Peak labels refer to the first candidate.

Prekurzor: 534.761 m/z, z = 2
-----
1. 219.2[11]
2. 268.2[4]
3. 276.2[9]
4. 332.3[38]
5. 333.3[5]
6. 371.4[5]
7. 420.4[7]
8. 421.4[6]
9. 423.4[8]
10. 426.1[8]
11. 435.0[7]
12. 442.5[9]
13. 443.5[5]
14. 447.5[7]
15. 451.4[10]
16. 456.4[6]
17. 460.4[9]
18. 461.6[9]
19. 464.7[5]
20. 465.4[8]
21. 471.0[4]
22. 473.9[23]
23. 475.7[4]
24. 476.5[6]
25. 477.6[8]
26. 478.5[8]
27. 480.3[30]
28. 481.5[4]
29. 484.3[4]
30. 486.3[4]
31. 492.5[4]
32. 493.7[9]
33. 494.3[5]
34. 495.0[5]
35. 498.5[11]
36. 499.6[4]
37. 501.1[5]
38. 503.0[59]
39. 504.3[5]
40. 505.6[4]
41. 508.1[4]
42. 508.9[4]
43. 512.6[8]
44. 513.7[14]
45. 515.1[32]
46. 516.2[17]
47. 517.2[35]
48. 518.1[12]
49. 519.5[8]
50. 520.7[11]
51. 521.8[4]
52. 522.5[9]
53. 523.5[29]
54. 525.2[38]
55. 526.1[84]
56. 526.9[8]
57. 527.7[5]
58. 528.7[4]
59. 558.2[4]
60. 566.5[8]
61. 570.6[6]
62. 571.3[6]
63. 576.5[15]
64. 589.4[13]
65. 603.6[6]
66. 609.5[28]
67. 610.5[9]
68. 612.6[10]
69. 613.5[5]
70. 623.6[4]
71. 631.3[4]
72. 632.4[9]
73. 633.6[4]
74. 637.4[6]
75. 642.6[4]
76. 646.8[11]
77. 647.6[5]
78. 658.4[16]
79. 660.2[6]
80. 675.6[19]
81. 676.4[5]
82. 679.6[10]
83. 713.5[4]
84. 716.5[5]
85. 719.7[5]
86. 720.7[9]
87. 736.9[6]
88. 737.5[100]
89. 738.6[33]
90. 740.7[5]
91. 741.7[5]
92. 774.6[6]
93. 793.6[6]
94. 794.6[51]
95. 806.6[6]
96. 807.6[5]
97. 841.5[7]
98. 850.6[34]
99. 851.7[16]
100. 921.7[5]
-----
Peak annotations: 276.2 = y2 | 423.4 = y3 | 480.3 = y4 | 609.5 = y5 | 737.5 = y6 | 850.6 = y7 | 426.1 = y7^2+ | 921.7 = y8 | 461.6 = y8^2+ | 219.2 = b2 | 332.3 = b3 | 460.4 = b4 | 589.4 = b5 | 793.6 = b7 | 571.3 = b5-H2O | 526.1 = parent-H2O^2+ | 481.5 = y4 isotope | 610.5 = y5 isotope | 738.6 = y6 isotope | 851.7 = y7 isotope
Best match: M[+15.9949]AIQEGFTR
Confidence: confident, 99%
Elemental formula: C45H73N13O15S
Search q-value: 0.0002
From protein: Aminotransferase class I/classII large domain-containing protein (SELMODRAFT_234146, D8SI56)
Location: 39-47
Stretches of unproven order: T8-R9

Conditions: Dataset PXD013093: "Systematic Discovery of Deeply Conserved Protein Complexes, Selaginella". Biological source: Selaginella moellendorffii. The sample: run type: fraction series; material: green tissue; extract: native protein extract, size exclusion chromatography; fraction: SEC fraction 23. The sample was digested using trypsin. Source instrument: Orbitrap Fusion Lumos. The fragment scans are low resolution (about ±0.5 m/z).